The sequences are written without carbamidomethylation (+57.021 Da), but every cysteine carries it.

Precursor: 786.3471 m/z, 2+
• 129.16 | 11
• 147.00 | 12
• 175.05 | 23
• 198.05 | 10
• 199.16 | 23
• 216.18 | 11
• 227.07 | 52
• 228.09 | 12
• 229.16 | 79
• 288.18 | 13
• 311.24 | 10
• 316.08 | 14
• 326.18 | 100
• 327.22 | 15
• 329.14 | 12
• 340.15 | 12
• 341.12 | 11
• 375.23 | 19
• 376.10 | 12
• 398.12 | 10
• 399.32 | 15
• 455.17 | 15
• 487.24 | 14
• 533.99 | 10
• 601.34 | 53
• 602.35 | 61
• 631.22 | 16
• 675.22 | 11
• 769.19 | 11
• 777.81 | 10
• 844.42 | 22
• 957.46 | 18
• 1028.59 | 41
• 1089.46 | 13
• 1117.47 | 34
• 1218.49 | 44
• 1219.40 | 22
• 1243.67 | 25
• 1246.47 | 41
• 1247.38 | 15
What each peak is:
229.16,y2 +PL
326.18,y3 +P
455.17,y4 +E
844.42,y7 +MEE
631.22,b5
1117.47,b9
1246.47,b10 +E
227.07,b2-NH3
129.16,a1
216.18,a2
1089.46,a9
1218.49,a10
1247.38,b10 isotope
Putative peptide: RSEEEPMEEEPPL - fairly confident, 90%
Chemical formula: C65H102N16O27S; Calculated monoisotopic mass: 1570.6821 Da; Mass error: -1.6 ppm; Intensity explained: 48%; Bond coverage: 5 of 12; Organism: Rattus norvegicus; Measured neutral mass: 1570.680 Da

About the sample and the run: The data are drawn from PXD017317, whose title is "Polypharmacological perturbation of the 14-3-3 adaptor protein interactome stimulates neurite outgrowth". The sample was obtained from Rattus norvegicus. Conditions of this sample: material: cortical neuron lysate; time: 7 days in vitro; extract: GST-14-3-3 epsilon pull-down. Proteins were subjected to digestion with trypsin. The instrument was Orbitrap Fusion. Fragments were measured at unit resolution, so match them within 0.5 m/z.